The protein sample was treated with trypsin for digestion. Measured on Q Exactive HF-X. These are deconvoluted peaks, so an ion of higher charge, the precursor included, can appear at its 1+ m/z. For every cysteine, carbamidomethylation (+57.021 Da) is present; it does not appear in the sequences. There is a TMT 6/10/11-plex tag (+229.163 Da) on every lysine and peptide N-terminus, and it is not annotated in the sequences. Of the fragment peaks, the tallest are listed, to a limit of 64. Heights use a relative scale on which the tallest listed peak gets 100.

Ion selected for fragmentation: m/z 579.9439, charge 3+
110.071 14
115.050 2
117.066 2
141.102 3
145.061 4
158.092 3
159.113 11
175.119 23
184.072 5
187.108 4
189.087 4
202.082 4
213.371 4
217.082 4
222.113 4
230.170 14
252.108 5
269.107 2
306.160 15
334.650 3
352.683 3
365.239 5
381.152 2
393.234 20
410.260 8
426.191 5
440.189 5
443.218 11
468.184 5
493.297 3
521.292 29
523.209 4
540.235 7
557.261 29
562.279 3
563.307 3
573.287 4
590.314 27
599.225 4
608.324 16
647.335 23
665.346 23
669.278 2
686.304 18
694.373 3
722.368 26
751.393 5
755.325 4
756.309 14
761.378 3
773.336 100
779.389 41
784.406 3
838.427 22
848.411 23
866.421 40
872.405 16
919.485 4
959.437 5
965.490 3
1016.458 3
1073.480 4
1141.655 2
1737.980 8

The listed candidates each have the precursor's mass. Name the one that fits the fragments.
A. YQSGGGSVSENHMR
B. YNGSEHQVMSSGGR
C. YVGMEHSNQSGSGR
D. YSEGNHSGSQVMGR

Choice A (YQSGGGSVSENHMR).

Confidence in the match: 0.99
Annotation:
110.071  immonium H
115.050  internal GG
117.066  internal SG-CO
145.061  internal SG
158.092  y1-NH3
159.113  internal SV-CO
175.119  y1
184.072  internal SGG-H2O
187.108  internal SV
189.087  internal SE-CO
202.082  internal SGG
217.082  internal SE
222.113  y3++
230.170  whole tag
252.108  internal NH
269.107  internal HM
306.160  y2
334.650  y5-H2O++
365.239  a1
381.152  internal ENH
393.234  b1
426.191  y3-NH3
443.218  y3
468.184  internal SENH
493.297  a2
521.292  b2
540.235  y4-NH3
557.261  y4
590.314  b3-H2O
608.324  b3
647.335  b4-H2O
665.346  b4
669.278  y5-NH3
686.304  y5
694.373  a5
722.368  b5
751.393  a6
755.325  y6-H2O
756.309  y6-NH3
761.378  b6-H2O
773.336  y6
779.389  b6
838.427  a7
848.411  b7-H2O
866.421  b7
872.405  y7
959.437  y8
965.490  b8
1016.458  y9
1073.480  y10